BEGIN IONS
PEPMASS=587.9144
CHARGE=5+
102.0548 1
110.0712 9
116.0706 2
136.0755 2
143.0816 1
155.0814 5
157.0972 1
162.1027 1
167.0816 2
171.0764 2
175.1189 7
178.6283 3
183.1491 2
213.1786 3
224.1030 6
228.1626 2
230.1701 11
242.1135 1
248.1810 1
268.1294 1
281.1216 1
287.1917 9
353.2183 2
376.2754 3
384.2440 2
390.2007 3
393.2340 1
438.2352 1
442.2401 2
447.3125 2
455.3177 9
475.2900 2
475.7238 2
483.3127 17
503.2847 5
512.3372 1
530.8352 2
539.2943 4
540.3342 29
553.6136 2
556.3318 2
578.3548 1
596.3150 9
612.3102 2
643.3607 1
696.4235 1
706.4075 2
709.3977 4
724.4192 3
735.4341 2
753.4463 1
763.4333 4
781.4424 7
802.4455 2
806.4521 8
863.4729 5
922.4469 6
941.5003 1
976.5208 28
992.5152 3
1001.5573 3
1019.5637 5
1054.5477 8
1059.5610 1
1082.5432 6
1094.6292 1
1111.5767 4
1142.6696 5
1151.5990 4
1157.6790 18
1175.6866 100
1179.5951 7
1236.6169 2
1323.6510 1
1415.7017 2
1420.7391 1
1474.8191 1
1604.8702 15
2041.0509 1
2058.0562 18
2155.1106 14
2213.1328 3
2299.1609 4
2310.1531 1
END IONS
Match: [TMT6plex]-GPVGPSGPP[Oxidation]GK[TMT6plex]DGTSGHP[Oxidation]GPIGPP[Oxidation]GPR, 65%
Ion assignments:
110.0712  imm H
143.0816  int(P[Oxidation]G-CO)
155.0814  int(GP)
157.0972  int(VG)
171.0764  int(P[Oxidation]G)
175.1189  y_1
224.1030  int(GPS-H2O)
230.1701  intact tag
242.1135  int(GPS)
268.1294  int(GPP[Oxidation])
287.1917  b_1
384.2440  b_2
438.2352  int(PVGPS)
442.2401  y_4
455.3177  a_3
483.3127  b_3
512.3372  a_4
539.2943  y_5
540.3342  b_4
596.3150  y_6
643.3607  int(P[Oxidation]GK[TMT6plex]D)
696.4235  a_6
706.4075  b_6-H2O
709.3977  y_7
724.4192  b_6
753.4463  a_7
763.4333  b_7-H2O
781.4424  b_7
806.4521  y_8
863.4729  y_9
976.5208  y_10
1415.7017  y_15
2058.0562  y_19
2155.1106  y_20
2299.1609  y_22

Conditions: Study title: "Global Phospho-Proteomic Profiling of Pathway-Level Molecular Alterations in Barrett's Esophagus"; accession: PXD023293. Organism(s): Homo sapiens. Experimental condition: material: esophageal biopsy; multiplexed: Barrett's esophagus, paired adjacent normal and non-Barrett's control biopsies. The digest was prepared with trypsin. Instrument of acquisition: Q Exactive HF-X. Charge deconvolution was applied to those fragments whose charge was readable.